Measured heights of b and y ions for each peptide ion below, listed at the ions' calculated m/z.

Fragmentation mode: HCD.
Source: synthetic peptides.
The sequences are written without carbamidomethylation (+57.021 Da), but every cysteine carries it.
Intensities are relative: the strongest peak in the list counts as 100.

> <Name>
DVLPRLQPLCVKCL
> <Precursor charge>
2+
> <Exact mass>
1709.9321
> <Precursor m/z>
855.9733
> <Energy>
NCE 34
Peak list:
132.102: 2 [y1]
215.103: 42 [b2]
292.133: 66 [y2]
328.187: 12 [b3]
411.745: 13 [b7^2]
420.228: 48 [y3]
460.272: 17 [b8^2]
516.814: 5 [b9^2]
519.296: 9 [y4]
581.341: 11 [b5]
596.829: 5 [b10^2]
646.363: 2 [b11^2]
679.327: 8 [y5]
692.384: 10 [y11^2]
694.425: 10 [b6]
748.926: 4 [y12^2]
790.426: 47 [b13^2]
792.411: 3 [y6]
798.460: 4 [y13^2]
822.483: 100 [b7]
889.463: 11 [y7]
919.536: 4 [b8]
1032.620: 43 [b9]
1192.651: 45 [b10]
1291.719: 38 [b11]
1383.760: 10 [y11]
1419.814: 13 [b12]

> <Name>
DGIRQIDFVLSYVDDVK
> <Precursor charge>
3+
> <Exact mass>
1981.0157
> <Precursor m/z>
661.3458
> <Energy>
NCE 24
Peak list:
147.113: 4 [y1]
246.181: 8 [y2]
361.208: 4 [y3]
369.687: 3 [y6^2]
399.709: 9 [b7^2]
413.203: 4 [y7^2]
469.745: 20 [y8^2]
473.243: 37 [b8^2]
476.235: 10 [y4]
519.279: 2 [y9^2]
522.777: 46 [b9^2]
570.299: 3 [b5]
575.304: 31 [y5]
579.319: 15 [b10^2]
592.814: 1 [y10^2]
622.835: 12 [b11^2]
683.383: 5 [b6]
738.367: 44 [y6]
798.410: 22 [b7]
825.399: 100 [y7]
848.949: 1 [y14^2]
938.483: 64 [y8]
945.479: 60 [b8]
1037.551: 6 [y9]
1044.547: 55 [b9]
1157.631: 5 [b10]
1184.620: 2 [y10]
1244.663: 1 [b11]

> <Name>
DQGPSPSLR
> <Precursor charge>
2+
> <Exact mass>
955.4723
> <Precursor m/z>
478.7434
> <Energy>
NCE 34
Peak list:
175.119: 8 [y1]
236.648: 4 [y4^2]
244.093: 41 [b2]
288.203: 2 [y2]
301.114: 11 [b3]
328.690: 11 [y6^2]
357.201: 2 [y7^2]
375.235: 3 [y3]
472.288: 41 [y4]
559.320: 13 [y5]
656.373: 37 [y6]
713.394: 100 [y7]

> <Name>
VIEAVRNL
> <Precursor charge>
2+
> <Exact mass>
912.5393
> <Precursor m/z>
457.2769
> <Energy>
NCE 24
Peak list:
132.102: 4 [y1]
213.160: 25 [b2]
342.202: 5 [b3]
402.246: 4 [y3]
407.743: 5 [y7^2]
413.239: 2 [b4]
501.314: 7 [y4]
572.352: 21 [y5]
668.409: 1 [b6]
701.394: 100 [y6]
814.478: 7 [y7]

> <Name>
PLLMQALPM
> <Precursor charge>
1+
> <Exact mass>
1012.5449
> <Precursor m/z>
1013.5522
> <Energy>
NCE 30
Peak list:
211.144: 35 [b2]
247.111: 19 [y2]
324.228: 66 [b3]
360.195: 2 [y3]
455.269: 22 [b4]
583.327: 32 [b5]
654.364: 100 [b6]
767.448: 27 [b7]
864.501: 2 [b8]

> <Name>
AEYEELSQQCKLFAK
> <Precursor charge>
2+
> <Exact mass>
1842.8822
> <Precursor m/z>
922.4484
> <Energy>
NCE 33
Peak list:
147.113: 42 [y1]
201.087: 81 [b2]
218.150: 63 [y2]
364.150: 47 [b3]
365.218: 62 [y3]
478.302: 30 [y4]
493.193: 35 [b4]
555.292: 7 [y9^2]
606.397: 21 [y5]
611.834: 10 [y10^2]
622.235: 31 [b5]
676.356: 13 [y11^2]
735.320: 19 [b6]
740.877: 12 [y12^2]
766.428: 32 [y6]
822.409: 23 [y13^2]
886.930: 5 [y14^2]
894.487: 28 [y7]
950.410: 4 [b8]
1022.545: 27 [y8]
1078.469: 3 [b9]
1109.577: 100 [y9]
1222.661: 47 [y10]
1351.704: 27 [y11]
1479.678: 10 [b12]
1480.746: 23 [y12]
1626.747: 5 [b13]
1643.810: 3 [y13]